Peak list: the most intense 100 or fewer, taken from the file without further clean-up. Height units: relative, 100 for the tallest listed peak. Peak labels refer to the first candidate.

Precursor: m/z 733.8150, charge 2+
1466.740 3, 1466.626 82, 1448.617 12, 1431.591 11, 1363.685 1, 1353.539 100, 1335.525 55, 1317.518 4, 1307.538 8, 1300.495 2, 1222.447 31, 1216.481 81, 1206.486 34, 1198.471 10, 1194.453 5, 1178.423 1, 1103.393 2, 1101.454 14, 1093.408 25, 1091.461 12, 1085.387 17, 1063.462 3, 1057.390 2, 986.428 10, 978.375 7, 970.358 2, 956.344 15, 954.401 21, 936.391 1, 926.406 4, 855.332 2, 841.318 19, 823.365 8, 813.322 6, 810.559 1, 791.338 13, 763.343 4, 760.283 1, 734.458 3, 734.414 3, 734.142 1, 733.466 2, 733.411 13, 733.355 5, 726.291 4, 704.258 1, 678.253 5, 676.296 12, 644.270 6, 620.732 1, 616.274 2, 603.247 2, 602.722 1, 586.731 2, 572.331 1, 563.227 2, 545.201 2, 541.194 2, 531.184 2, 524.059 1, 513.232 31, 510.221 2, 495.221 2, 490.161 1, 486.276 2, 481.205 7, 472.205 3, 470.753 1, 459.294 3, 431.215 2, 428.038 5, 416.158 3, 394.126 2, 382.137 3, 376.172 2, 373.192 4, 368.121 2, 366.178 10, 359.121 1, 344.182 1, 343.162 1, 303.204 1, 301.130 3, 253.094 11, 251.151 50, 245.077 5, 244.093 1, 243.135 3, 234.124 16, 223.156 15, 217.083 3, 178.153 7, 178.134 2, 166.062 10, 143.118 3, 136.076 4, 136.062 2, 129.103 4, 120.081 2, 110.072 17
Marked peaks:
- y3 +DEL, 376.172
- y4 +H, 513.232
- y5 +Y, 676.296
- y6 +F, 823.365
- y7 +Y, 986.428
- y8 +D, 1101.454
- y9 +D, 1216.481
- y10 +H, 1353.539
- b2 +LH, 251.151
- b3 +D, 366.178
- b4 +D, 481.205
- b5 +Y, 644.270
- b6 +F, 791.338
- b7 +Y, 954.401
- b8 +H, 1091.461
- b9 +D, 1206.486
- b10 +E, 1335.525
- y2-H2O, 243.135
- y4-H2O, 495.221
- y9-H2O, 1198.471
- b7-H2O, 936.391
- b10-H2O, 1317.518
- a2, 223.156
- a5, 616.274
- a6, 763.343
- a7, 926.406
- a8, 1063.462
- a10, 1307.538
- prec, 1466.626
- DE-CO internal, 217.083
- DE internal, 245.077
- HD internal, 253.094
- YH internal, 301.130
- HDD internal, 368.121
- HDE internal, 382.137
- DDY internal, 394.126
- YHD internal, 416.158
- HDDY internal, 531.184
- DDYF internal, 541.194
- YHDE internal, 545.201
- FYHD internal, 563.227
- imm(H), 110.072
- imm(F), 120.081
- imm(Y), 136.076
Peptide candidates:
#1 LHDDYFYHDEL: 0.99
Monoisotopic mass: 1465.6150 Da; Explained intensity: 70%; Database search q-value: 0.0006; Protein match: Reticulocalbin-2 (RCN2, Q14257); Protein positions: 307-317; Organism: Homo sapiens; Order taken from the database: none

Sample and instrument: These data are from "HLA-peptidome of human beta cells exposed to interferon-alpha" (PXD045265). Material from Homo sapiens was analysed. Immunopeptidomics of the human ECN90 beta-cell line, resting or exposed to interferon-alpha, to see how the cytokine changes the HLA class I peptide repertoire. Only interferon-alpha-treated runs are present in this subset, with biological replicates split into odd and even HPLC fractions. Recorded for this sample: strain: ECN90 beta-cell line; material: pancreatic beta cells; treatment: interferon-alpha; fraction: odd HPLC fractions pool. Undigested sample; no protease applied. Run on Q Exactive HF.